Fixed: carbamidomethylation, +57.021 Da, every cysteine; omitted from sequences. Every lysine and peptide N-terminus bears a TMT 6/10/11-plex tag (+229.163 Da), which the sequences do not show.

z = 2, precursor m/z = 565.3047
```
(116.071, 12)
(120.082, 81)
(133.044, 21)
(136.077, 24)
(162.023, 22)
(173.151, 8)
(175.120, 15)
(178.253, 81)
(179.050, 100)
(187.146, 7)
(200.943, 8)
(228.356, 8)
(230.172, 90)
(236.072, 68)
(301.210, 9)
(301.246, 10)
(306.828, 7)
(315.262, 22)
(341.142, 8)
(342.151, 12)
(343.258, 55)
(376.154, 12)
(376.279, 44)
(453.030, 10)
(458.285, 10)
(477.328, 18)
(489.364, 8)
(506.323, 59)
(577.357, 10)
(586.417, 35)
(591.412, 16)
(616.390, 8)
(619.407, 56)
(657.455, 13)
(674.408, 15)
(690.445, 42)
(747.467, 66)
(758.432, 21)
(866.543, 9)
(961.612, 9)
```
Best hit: LYLAGFGC
Certainty: firm
Other candidates: nothing close
Chemical formula: C50[13C]4H81N10[15N]O13S; Calculated monoisotopic mass: 1128.5841 Da; Explained intensity: 62%; Cleavages seen: 7 of 7; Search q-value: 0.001; Taxon: Desulfitobacterium hafniense; Measured neutral mass: 1128.595 Da; Cleavage: one end was not made by the enzyme
Assignments: 120.08: Imm-F | 133.04: Imm-C(cam) | 136.08: Imm-Y | 179.05: y1 | 230.17: tag ion | 236.07: y2 | 315.26: a1 | 343.26: b1 | 506.32: b2 | 591.41: a3 | 619.41: b3 | 690.45: b4 | 747.47: b5

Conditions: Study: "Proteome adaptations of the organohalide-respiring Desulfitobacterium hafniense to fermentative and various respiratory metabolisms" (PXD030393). This sample is of Desulfitobacterium hafniense DCB-2 origin. Sample details: strain: DCB-2; material: cells; extract: OFF-Gel peptide fraction; fraction: 07. Digested with trypsin. Instrument: Orbitrap Fusion Lumos (fragmentation by HCD).